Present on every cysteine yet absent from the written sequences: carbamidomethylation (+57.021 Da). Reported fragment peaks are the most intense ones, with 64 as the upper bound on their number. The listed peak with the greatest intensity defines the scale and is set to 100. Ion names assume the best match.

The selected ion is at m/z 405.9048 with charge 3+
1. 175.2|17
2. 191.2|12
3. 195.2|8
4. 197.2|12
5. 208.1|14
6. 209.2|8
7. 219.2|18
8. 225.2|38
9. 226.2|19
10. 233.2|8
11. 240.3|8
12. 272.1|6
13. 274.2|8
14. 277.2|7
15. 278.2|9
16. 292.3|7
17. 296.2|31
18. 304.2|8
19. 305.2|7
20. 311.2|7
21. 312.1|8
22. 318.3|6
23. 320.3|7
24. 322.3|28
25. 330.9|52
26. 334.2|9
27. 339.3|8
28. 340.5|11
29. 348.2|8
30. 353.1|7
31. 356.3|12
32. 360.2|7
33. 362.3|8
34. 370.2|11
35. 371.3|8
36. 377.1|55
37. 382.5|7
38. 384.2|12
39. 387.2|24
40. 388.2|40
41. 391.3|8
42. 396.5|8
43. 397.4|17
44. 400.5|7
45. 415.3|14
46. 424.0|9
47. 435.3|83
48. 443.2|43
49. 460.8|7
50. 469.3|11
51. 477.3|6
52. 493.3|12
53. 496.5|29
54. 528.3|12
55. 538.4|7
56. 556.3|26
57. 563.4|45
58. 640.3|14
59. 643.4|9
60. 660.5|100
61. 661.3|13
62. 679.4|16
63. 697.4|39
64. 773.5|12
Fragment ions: 175.2: y(1); 322.3: y(2); 435.3: y(3); 563.4: y(4); 660.5: y(5); 330.9: y(5)++; 773.5: y(6); 387.2: y(6)++; 460.8: y(7)++; 496.5: y(8)++; 377.1: y(9)+++; 225.2: b(2); 296.2: b(3); 443.2: b(4); 556.3: b(5); 391.3: b(7)++; 304.2: y(2)-H2O; 643.4: y(5)-NH3; 278.2: b(3)-H2O; 538.4: b(5)-H2O; 318.3: b(6)-H2O++; 197.2: a(2); 415.3: a(4); 661.3: y(5) isotope
Top hit: SHAFLPKIFR (99%)
PTMs: none
Theoretical neutral mass: 1214.6924 Da
Error: +0.1 ppm
Bond coverage: 9 of 9
Protein match: 2',3'-cyclic-nucleotide 3'-phosphodiesterase (CNP, A0A6J0V362)
Location: 51-60
Organism: Pogona vitticeps
Order taken from the database: none

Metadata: Species: Pogona vitticeps. Digested with trypsin. For these measurements the instrument was Orbitrap Fusion Lumos. Low-resolution MS/MS; allow 0.5 m/z on fragment masses.